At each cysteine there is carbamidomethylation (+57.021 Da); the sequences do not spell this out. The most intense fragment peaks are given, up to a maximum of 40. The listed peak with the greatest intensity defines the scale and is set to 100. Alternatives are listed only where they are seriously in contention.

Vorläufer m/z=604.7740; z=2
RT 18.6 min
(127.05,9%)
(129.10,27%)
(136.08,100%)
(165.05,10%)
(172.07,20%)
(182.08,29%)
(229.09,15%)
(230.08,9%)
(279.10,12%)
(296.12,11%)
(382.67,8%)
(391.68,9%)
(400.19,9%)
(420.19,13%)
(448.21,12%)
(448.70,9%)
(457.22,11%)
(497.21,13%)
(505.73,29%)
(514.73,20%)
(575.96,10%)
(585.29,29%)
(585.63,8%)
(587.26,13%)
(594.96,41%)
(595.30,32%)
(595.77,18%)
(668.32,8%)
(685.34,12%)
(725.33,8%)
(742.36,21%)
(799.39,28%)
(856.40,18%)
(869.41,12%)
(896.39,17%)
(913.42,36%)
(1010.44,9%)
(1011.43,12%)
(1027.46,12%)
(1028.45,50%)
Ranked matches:
1. QNR[+28.0313]GGGSGGGGNY | 80%
Assigned peaks:
(127.05,9%) = unassigned
(129.10,27%) = unassigned
(136.08,100%) = immonium Y
(165.05,10%) = unassigned
(172.07,20%) = internal GN
(182.08,29%) = y1
(229.09,15%) = internal GGN
(230.08,9%) = unassigned
(279.10,12%) = y2-NH3
(296.12,11%) = y2
(382.67,8%) = unassigned
(391.68,9%) = b9-NH3^2
(400.19,9%) = b9^2
(420.19,13%) = b10-NH3^2
(448.21,12%) = b11-H2O^2
(448.70,9%) = b11-NH3^2
(457.22,11%) = b11^2
(497.21,13%) = unassigned
(505.73,29%) = b12-NH3^2
(514.73,20%) = unassigned
(575.96,10%) = unassigned
(585.29,29%) = unassigned
(585.63,8%) = unassigned
(587.26,13%) = unassigned
(594.96,41%) = unassigned
(595.30,32%) = unassigned
(595.77,18%) = prec-H2O^2
(668.32,8%) = b7-NH3
(685.34,12%) = b7
(725.33,8%) = b8-NH3
(742.36,21%) = b8
(799.39,28%) = b9
(856.40,18%) = b10
(869.41,12%) = unassigned
(896.39,17%) = b11-NH3
(913.42,36%) = b11
(1010.44,9%) = b12-NH3
(1011.43,12%) = unassigned
(1027.46,12%) = b12
(1028.45,50%) = unassigned

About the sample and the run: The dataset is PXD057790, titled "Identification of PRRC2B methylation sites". Species of origin: Homo sapiens. For digestion, chymotrypsin was used. Mass spectrometer Q Exactive, fragmentation HCD.